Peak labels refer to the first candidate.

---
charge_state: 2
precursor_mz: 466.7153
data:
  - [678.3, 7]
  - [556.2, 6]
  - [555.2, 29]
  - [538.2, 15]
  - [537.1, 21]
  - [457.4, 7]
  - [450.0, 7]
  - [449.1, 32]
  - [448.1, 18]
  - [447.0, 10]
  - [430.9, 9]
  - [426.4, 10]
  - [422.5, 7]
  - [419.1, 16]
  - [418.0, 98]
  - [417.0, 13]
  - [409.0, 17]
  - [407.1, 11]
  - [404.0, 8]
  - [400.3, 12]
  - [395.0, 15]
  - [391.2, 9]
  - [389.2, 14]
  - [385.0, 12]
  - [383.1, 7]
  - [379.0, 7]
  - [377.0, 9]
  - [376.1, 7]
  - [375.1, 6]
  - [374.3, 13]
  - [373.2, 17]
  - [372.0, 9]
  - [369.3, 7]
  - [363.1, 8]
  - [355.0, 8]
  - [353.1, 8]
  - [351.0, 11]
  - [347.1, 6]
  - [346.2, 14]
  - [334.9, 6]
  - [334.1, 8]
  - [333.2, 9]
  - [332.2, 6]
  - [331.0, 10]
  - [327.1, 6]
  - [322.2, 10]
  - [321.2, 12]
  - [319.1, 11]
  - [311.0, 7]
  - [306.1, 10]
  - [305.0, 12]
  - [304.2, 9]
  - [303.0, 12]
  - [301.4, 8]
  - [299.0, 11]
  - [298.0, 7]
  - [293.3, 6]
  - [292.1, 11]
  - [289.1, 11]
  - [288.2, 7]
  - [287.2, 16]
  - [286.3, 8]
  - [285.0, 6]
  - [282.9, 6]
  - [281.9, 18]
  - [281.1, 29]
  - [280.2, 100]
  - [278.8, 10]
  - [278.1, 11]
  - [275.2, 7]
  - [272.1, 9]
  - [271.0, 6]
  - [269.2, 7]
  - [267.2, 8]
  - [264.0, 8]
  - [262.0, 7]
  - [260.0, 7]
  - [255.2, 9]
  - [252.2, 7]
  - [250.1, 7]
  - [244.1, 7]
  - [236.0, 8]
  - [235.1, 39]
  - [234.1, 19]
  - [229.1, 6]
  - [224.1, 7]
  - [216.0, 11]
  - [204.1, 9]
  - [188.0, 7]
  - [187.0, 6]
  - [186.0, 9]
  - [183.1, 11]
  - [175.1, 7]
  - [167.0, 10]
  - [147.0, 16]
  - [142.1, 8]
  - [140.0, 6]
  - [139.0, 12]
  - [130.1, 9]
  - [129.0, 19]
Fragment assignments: [(147.0, "y1 +K"), (234.1, "y2 +S"), (321.2, "y3 +S"), (555.2, "y5 +HP"), (129.0, "y1-H2O"), (167.0, "b2-H3PO4"), (280.2, "b3-H3PO4"), (556.2, "y5 M+1")]
Proposed peptides: {"S(+79.97)PLHPSSK": "99%"}
Modifications: phosphorylation on S1 | Formula: C37H62N11O15P | Theoretical neutral mass: 931.4164 Da | Precursor error: -0.4 ppm | Cleavages seen: 4 of 7 | Protein: Transcription factor E2F8 (E2f8, Q58FA4) | Protein positions: 20-27 | Species: Mus musculus | Observed mass: 931.416 Da | Order taken from the database: S1-L3, H4-P5

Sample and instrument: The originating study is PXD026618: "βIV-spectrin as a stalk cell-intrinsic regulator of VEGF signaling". Species: Mus musculus. Measurements were performed with Orbitrap Fusion Lumos as the instrument. Low-resolution MS/MS; allow 0.5 m/z on fragment masses.